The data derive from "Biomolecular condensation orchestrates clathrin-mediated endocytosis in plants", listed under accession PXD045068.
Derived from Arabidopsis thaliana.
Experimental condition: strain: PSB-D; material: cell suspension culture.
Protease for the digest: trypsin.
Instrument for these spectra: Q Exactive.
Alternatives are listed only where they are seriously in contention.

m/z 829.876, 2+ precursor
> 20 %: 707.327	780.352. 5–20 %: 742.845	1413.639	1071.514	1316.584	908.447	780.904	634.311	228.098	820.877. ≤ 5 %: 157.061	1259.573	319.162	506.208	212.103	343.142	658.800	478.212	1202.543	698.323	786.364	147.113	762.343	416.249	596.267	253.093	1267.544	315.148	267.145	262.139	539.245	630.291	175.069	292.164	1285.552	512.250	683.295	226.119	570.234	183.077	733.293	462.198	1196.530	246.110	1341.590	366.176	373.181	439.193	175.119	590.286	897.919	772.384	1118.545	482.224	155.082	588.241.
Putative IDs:
#1 SSAPGGMYKPSGGYGDK (secure, 99%)
Modifications: none
Molecular formula: C71H107N19O25S
Explained intensity: 86%
Neutral mass: 1657.737 Da
Stretches of unproven order: none
Fragment ions: 147.113 y1 | 155.082 int PG | 157.061 b2-H2O | 175.069 b2 | 212.103 int PGG | 226.119 int APG | 228.098 b3-H2O | 246.110 b3 | 262.139 y2 | 292.164 int YK | 319.162 y3 | 343.142 int PGGM | 439.193 b6-H2O | 462.198 int PSGGY | 482.224 y4 | 506.208 int PGGMY | 539.245 y5 | 570.234 b7-H2O | 588.241 b7 | 596.267 y6 | 630.291 y12²⁺ | 658.800 y13²⁺ | 683.295 y7 | 698.323 y14-H2O²⁺ | 707.327 y14²⁺ | 733.293 b8-H2O | 742.845 y15²⁺ | 762.343 y8-H2O | 780.352 y8 | 786.364 y16²⁺ | 820.877 precursor-H2O²⁺ | 908.447 y9 | 1071.514 y10 | 1202.543 y11 | 1259.573 y12 | 1316.584 y13 | 1413.639 y14